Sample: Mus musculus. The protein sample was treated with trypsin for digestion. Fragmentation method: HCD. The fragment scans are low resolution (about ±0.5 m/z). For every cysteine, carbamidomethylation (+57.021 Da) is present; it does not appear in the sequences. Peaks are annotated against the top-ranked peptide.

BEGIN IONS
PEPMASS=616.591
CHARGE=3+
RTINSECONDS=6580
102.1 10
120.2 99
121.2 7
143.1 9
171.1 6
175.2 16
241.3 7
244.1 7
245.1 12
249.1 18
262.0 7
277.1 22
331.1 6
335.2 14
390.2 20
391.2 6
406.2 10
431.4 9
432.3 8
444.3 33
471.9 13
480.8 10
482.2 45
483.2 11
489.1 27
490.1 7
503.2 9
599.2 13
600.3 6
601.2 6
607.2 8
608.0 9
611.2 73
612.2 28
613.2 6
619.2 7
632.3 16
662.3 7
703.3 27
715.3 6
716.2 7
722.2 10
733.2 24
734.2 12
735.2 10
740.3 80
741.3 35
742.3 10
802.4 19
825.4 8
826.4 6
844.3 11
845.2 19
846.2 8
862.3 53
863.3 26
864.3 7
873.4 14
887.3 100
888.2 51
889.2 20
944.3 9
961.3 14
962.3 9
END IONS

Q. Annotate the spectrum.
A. 175.2 = y1, 335.2 = y2, 482.2 = y3, 611.2 = y4, 740.3 = y5, 887.3 = y6, 444.3 = y6 2+, 262.0 = b2, 390.2 = b3, 489.1 = b4, 733.2 = b6, 862.3 = b7, 961.3 = b8, 619.2 = b10 2+, 722.2 = y5-H2O, 244.1 = b2-H2O, 715.3 = b6-H2O, 716.2 = b6-NH3, 844.3 = b7-H2O, 245.1 = b2-NH3 or b4 2+, 120.2 = imm(F), 391.2 = b3 iso1, 483.2 = y3 iso1, 490.1 = b4 iso1, 612.2 = y4 iso1, 734.2 = b6 iso1, 741.3 = y5 iso1, 863.3 = b7 iso1, 888.2 = y6 iso1, 962.3 = b8 iso1

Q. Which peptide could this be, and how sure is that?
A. M(+15.99)NQVEDEVFEEFCR [high]

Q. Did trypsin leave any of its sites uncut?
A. No, none.

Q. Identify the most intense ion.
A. The ion observed at m/z 887.3 is y6. It represents the last 6 residues (FEEFCR), charge 1+.

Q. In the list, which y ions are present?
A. y1, y2, y3, y4, y5 and y6.